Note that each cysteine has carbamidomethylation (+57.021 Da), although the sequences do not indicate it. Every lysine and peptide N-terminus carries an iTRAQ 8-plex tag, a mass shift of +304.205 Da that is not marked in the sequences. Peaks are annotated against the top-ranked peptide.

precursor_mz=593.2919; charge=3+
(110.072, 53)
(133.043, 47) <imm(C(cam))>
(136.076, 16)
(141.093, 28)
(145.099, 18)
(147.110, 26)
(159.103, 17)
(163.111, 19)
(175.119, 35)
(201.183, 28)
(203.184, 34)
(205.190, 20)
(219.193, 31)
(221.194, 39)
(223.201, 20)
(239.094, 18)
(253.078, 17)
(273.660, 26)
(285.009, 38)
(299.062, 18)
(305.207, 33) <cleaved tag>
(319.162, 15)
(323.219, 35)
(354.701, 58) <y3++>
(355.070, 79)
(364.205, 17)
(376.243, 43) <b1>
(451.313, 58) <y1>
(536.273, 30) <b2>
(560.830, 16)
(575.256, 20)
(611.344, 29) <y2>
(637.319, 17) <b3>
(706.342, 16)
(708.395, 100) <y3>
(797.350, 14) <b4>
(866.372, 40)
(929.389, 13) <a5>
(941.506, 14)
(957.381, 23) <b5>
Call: ACTCCLPCK, probability 99%
Modified residues: only the fixed ones; Chemical formula: C58[13C]14H124N20[15N]2O21S4; Matched intensity: 38%; Backbone bonds with an ion: 8 of 8; Protein's organism: Penaeus vannamei; Measured neutral mass: 1776.854 Da

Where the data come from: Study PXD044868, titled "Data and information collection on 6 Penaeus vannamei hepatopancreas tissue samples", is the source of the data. Sample from Penaeus vannamei. Experimental condition: material: hepatopancreas; treatment: white spot syndrome virus infection; time: 12 h post infection. Proteins were proteolysed with trypsin. Acquired on Q Exactive HF.